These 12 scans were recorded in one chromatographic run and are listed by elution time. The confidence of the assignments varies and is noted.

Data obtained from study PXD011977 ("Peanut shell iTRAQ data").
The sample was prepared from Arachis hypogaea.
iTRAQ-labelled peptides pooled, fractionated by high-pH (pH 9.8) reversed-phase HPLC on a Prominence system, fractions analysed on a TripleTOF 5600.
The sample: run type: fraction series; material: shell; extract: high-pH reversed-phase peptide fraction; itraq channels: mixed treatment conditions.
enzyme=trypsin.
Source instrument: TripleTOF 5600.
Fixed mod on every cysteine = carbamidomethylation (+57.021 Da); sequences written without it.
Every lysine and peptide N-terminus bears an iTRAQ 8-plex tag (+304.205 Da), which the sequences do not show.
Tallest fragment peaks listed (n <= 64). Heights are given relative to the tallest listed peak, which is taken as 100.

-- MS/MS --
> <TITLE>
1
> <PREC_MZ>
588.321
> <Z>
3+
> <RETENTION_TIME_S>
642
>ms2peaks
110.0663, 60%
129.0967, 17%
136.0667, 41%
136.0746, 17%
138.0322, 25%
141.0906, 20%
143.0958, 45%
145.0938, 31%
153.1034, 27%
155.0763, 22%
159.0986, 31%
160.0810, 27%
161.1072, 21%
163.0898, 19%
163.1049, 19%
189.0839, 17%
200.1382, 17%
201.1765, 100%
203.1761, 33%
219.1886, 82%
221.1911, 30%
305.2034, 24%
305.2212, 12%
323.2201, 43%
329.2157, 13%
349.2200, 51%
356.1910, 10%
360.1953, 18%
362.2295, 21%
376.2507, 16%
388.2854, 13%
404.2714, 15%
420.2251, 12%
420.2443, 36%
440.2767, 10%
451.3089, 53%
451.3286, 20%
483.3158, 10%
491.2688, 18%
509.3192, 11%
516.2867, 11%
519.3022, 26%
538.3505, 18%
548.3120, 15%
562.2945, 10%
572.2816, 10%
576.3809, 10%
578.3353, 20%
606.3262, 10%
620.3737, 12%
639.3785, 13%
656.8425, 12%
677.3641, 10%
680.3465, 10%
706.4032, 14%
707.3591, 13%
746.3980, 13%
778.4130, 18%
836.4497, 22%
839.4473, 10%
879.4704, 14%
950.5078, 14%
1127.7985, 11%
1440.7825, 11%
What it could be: unknown

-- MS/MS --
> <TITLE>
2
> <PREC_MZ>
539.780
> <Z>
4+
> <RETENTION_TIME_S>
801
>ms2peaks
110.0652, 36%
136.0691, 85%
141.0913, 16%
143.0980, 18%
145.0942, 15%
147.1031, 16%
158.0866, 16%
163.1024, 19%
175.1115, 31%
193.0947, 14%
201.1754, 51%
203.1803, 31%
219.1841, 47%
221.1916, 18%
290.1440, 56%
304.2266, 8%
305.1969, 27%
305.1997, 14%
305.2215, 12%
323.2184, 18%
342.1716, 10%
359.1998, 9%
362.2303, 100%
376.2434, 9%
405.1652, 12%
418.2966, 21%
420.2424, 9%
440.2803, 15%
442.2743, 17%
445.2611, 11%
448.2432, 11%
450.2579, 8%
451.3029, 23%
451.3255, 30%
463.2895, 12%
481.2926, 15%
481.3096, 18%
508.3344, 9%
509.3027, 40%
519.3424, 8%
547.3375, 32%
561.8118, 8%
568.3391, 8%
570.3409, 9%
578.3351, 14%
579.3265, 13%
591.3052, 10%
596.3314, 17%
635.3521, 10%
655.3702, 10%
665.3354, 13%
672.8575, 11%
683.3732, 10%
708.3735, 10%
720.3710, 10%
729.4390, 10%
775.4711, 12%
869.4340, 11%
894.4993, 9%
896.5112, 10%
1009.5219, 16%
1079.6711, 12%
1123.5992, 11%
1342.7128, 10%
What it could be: not identified

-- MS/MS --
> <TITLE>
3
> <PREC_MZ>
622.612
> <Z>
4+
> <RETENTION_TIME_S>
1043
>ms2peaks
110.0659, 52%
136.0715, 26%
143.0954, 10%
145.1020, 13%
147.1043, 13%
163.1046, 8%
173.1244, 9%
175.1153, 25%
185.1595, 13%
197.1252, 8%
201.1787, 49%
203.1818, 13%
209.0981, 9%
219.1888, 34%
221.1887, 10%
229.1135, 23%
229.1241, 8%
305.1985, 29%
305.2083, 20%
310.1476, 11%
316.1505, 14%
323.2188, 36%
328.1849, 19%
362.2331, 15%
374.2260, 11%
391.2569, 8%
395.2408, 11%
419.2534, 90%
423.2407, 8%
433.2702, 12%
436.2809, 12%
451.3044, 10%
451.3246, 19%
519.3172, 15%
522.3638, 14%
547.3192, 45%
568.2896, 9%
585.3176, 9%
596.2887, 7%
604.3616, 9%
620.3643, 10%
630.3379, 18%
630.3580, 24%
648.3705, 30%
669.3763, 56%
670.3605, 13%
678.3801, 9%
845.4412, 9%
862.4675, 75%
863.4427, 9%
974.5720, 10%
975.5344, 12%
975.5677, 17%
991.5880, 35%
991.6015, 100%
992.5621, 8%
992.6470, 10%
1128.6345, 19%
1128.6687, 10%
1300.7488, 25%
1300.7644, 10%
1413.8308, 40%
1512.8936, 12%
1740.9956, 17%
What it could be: no peptide assigned

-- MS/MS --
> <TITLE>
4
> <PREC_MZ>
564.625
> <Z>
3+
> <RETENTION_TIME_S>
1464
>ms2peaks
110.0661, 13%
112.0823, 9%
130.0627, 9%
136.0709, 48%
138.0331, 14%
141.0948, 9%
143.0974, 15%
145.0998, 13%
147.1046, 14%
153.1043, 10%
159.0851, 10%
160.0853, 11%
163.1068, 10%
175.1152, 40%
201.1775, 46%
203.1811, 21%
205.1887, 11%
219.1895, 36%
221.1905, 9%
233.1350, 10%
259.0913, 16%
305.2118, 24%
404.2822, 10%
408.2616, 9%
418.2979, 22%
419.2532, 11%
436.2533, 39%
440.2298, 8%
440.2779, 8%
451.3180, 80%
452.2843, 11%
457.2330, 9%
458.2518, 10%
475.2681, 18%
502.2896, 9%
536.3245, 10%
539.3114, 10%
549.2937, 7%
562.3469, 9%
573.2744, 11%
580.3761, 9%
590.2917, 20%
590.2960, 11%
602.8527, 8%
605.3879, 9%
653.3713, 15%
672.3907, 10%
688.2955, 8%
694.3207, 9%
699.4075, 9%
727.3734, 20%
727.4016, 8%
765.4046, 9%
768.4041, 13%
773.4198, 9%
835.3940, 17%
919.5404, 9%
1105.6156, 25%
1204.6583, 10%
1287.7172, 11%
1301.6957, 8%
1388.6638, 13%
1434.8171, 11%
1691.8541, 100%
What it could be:
* MQYLFDDSGRR: favoured, 80%
Interpreted peaks: 475.2681 [y4] | 590.2960 [y5] | 436.2533 [b1] | 727.3734 [b3] | 458.2518 [y4-NH3] | 573.2744 [y5-NH3] | 688.2955 [y6-NH3] | 408.2616 [a1] | 536.3245 [a2] | 1691.8541 [prec] | 305.2118 [whole tag]

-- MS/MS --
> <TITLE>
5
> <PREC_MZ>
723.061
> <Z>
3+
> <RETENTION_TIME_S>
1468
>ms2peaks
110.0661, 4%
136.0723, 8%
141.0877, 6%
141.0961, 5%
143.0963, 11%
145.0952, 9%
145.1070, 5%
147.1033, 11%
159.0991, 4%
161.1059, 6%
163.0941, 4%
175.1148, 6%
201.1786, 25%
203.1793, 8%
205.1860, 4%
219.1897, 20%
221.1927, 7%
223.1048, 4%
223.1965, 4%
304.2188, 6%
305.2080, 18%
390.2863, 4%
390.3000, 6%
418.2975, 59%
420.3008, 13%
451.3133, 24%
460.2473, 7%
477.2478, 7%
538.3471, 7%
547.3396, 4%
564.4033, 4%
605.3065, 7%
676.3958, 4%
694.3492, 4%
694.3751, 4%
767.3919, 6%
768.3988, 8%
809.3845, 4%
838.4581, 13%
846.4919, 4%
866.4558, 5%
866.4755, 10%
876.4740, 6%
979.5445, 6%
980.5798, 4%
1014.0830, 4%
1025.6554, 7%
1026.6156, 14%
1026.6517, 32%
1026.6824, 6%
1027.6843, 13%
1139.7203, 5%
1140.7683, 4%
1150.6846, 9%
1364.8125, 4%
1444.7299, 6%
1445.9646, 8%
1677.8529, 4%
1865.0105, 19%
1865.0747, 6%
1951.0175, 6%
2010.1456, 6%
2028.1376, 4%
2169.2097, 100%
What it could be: none found

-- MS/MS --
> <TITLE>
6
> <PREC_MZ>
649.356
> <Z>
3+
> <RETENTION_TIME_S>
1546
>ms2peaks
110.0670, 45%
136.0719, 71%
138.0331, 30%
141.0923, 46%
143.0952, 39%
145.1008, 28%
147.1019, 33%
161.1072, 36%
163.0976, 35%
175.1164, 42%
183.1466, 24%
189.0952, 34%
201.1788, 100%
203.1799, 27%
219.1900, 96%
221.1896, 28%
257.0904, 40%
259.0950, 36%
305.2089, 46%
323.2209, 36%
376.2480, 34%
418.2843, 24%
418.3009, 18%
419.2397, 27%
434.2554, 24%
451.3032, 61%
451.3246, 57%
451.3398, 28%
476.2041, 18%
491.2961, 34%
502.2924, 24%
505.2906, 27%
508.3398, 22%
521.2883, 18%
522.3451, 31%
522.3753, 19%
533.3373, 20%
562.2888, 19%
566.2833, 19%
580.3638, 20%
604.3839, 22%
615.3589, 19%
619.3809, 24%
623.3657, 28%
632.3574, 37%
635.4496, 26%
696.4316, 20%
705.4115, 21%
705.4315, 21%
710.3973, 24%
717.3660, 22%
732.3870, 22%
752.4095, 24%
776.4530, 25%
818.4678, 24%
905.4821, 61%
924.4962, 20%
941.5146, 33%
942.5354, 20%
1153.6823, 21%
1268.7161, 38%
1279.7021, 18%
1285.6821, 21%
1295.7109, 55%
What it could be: not identified

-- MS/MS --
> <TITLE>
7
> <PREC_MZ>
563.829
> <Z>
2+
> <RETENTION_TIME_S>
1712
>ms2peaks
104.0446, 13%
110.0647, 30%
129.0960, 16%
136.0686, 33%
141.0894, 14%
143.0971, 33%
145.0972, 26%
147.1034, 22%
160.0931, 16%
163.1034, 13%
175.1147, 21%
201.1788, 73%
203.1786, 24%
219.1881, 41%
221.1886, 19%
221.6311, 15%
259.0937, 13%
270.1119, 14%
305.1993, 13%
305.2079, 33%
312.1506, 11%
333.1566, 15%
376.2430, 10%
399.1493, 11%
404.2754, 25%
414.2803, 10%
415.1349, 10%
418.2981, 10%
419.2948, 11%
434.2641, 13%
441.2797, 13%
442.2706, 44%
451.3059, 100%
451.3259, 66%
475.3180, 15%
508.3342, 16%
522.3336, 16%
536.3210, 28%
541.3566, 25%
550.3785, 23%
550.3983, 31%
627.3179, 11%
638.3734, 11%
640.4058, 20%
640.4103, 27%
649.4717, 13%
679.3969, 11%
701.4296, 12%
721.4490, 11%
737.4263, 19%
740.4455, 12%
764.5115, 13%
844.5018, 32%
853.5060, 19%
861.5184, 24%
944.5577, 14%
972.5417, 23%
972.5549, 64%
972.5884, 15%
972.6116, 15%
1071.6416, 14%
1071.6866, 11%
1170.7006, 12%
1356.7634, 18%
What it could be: not identified

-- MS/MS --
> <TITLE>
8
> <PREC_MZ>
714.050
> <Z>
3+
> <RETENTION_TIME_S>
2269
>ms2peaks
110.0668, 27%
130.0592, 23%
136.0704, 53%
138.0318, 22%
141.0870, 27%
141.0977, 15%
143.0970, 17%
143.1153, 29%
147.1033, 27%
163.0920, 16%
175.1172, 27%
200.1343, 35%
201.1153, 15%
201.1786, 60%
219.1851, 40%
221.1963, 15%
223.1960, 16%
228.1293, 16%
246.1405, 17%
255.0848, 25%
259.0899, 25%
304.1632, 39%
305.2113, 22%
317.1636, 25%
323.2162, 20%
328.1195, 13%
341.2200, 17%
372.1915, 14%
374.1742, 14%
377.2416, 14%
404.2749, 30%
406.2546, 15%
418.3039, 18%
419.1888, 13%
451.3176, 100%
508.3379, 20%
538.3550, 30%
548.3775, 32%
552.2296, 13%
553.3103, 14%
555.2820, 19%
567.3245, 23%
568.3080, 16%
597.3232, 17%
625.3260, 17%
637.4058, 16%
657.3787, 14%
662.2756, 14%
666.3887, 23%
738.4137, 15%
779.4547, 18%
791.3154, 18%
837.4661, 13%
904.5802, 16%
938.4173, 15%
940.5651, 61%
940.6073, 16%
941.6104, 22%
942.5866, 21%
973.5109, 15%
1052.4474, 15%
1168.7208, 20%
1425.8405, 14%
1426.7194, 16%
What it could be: unidentified

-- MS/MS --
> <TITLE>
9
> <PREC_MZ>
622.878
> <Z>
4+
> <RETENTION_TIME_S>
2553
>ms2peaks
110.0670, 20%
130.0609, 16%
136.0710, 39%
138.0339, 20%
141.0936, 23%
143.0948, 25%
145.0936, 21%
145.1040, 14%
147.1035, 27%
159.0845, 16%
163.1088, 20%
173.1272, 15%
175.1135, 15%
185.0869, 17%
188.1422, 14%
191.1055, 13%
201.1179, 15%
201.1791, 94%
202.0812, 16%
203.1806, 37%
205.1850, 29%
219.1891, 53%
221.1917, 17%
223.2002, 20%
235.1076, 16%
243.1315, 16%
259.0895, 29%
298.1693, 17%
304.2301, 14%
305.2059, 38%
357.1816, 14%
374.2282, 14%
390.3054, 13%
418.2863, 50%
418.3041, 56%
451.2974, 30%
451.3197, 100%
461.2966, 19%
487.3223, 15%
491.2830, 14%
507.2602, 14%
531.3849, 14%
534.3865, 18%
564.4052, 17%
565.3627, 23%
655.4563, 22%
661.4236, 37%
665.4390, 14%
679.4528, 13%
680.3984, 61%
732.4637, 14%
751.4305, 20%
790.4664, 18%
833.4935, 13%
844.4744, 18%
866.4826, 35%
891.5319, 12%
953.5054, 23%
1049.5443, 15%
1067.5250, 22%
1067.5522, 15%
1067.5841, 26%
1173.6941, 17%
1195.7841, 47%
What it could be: unknown

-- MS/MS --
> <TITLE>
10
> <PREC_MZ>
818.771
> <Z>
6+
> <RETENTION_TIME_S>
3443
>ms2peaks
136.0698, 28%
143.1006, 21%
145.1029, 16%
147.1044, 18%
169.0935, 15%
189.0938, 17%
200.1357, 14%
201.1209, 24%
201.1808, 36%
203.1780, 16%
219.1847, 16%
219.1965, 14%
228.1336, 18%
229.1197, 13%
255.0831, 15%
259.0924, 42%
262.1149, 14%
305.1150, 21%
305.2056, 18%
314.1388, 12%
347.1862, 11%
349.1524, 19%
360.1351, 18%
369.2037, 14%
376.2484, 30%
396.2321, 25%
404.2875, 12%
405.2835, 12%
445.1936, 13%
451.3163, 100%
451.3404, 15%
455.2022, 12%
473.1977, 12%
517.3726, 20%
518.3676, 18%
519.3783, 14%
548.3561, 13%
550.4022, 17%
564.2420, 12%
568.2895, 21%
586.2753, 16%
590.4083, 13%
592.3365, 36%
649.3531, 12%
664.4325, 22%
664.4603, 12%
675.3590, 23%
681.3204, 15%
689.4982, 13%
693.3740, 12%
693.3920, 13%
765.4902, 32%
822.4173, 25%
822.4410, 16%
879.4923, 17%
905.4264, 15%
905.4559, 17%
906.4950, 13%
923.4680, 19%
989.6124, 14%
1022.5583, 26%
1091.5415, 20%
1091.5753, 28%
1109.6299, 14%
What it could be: no peptide assigned

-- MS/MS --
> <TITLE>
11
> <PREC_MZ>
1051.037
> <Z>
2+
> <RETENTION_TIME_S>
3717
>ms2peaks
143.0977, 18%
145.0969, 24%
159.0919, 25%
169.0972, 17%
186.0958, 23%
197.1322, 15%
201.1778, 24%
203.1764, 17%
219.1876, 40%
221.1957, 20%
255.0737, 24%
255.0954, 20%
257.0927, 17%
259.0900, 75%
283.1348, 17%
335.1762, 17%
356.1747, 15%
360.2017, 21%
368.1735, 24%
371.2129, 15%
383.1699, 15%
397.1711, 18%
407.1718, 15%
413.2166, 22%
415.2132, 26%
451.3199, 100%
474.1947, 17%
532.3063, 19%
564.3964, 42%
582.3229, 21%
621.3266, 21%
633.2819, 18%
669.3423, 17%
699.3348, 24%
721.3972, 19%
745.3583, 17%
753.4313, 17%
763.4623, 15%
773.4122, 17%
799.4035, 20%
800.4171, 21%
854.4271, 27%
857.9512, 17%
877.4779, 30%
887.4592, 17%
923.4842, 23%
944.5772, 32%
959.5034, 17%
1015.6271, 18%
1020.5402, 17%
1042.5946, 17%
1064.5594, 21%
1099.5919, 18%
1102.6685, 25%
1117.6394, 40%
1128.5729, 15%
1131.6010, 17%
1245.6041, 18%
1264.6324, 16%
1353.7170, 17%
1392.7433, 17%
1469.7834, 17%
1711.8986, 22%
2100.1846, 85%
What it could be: not identified

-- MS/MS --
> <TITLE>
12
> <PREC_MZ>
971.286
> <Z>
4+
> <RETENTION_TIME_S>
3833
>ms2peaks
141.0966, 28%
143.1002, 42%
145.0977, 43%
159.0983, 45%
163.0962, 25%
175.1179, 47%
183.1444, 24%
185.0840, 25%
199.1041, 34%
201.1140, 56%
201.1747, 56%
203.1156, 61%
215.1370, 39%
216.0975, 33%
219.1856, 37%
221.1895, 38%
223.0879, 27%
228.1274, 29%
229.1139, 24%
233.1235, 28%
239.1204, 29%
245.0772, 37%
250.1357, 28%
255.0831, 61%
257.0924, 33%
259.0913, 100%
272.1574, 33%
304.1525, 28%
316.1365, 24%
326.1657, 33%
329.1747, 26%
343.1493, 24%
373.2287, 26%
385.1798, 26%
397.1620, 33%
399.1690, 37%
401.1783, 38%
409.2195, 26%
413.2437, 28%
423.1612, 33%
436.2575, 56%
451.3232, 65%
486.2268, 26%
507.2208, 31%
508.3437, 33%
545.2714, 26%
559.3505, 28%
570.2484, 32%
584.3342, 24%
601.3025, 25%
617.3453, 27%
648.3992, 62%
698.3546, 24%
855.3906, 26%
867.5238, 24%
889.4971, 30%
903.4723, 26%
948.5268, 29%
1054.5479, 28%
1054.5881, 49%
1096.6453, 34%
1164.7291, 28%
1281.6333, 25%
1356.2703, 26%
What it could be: unknown